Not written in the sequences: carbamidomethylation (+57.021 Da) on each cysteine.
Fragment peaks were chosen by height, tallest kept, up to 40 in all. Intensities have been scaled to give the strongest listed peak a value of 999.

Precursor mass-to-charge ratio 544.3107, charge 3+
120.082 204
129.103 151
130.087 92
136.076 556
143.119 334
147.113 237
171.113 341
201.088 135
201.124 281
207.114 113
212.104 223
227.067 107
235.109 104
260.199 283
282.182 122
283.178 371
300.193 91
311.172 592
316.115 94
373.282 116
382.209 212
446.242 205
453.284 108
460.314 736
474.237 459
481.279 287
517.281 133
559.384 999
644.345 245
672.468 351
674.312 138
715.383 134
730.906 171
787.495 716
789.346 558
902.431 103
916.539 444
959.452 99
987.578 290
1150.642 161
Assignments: y1-H2O = 129.103, y1-NH3 = 130.087, immonium Y = 136.076, a2 = 143.119, y1 = 147.113, b2 = 171.113, AE internal = 201.088, SI internal = 201.124, YA-CO internal = 207.114, PGG internal = 212.104, YA internal = 235.109, y2 = 260.199, IVS-H2O internal = 282.182, IVS internal = 300.193, PGGV internal = 311.172, AED internal = 316.115, y3 = 373.282, b5 = 382.209, a6 = 453.284, y4 = 460.314, PGGVY internal = 474.237, b6 = 481.279, y5 = 559.384, b7 = 644.345, y6 = 672.468, b8 = 715.383, y14²⁺ = 730.906, y7 = 787.495, y8 = 916.539, b10 = 959.452, y9 = 987.578, y10 = 1150.642
Best match: VAPGGVYAEDIVSIIK 99%
Modifications: none | Protein: Interleukin-18 receptor accessory protein (IL18RAP, O95256) | Position in protein: 457-472 | Neutral mass: 1629.910 Da | Residues whose order the peaks leave open: V1-A2, P3-G5

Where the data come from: Taxonomy: Homo sapiens. Fragment ions were generated by HCD.